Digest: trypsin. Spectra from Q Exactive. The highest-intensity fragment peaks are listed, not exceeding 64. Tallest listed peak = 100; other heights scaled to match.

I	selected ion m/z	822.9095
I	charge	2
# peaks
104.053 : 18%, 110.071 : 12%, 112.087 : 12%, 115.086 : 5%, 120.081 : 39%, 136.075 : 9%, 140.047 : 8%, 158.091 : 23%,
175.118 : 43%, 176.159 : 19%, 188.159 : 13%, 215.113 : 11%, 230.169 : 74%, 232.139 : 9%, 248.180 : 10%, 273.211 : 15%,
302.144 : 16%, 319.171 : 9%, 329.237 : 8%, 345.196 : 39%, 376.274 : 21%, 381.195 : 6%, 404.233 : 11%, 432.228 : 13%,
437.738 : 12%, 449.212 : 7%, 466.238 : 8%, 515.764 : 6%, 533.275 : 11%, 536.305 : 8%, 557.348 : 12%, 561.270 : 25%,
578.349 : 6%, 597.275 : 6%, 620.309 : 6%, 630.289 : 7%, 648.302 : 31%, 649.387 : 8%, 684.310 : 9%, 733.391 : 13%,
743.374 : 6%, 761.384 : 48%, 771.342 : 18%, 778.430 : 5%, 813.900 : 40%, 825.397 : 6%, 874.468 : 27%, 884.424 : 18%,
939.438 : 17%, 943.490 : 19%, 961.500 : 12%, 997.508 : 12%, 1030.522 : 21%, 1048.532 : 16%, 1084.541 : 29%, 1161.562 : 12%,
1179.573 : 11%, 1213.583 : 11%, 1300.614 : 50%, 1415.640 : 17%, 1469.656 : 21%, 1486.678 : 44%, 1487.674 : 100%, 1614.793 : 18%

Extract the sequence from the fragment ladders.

Precursor at m/z 822.9095 and 2+, hence neutral mass 1643.804 Da.

y ladder, read from the C-terminal end, beginning with water plus a proton (19.018):
y1 175.118: +156.100 = R
y2 232.139: +57.021 = G
y3 319.171: +87.032 = S
y4 466.238: +147.067 = F
y5 597.275: +131.037 = M
y6 684.310: +87.035 = S
y7 771.342: +87.032 = S
y8 884.424: +113.082 = L/I
y9 997.508: +113.084 = L/I
y10 1084.541: +87.033 = S
y11 1213.583: +129.042 = E
y12 1300.614: +87.031 = S
Interval from the last y ion to the full peptide (MH+): 344.20 = D with the terminal +229.16

b fragments, read from the N-terminus, starting with one proton (1.007):
b1 345.196: +344.189 = D with the terminal +229.16
b2 432.228: +87.032 = S
b3 561.270: +129.042 = E
b4 648.302: +87.032 = S
b5 761.384: +113.082 = L/I
b6 874.468: +113.084 = L/I
b7 961.500: +87.032 = S
b8 1048.532: +87.032 = S
b9 1179.573: +131.041 = M

Peptide match [TMT6plex]-DSESLLSSMFSGR; calc. mass 1643.803 Da. The ladders do not distinguish L from I.

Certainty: near certain, 99%
Peak annotations:
tag ion: 230.169
y12: 1300.614
b5: 761.384
y1: 175.118
p-H2O(2+): 813.900
b1: 345.196
F immonium: 120.081
b4: 648.302
y10: 1084.541
b6: 874.468
b3: 561.270
y1-NH3: 158.091
b8-H2O: 1030.522
b7-H2O: 943.490
y7: 771.342
M immonium: 104.053
y8: 884.424
b8: 1048.532
y3-NH3: 302.144
a5: 733.391
b2: 432.228
R-NH3 immonium: 112.087
b7: 961.500
y9: 997.508
b9-H2O: 1161.562
y11: 1213.583
a3: 533.275
y2-NH3: 215.113
a2: 404.233
b9: 1179.573
y2: 232.139
y3: 319.171
y6: 684.310
y4: 466.238
y4-NH3: 449.212
b4-H2O: 630.289
y5: 597.275
b5-H2O: 743.374
a4: 620.309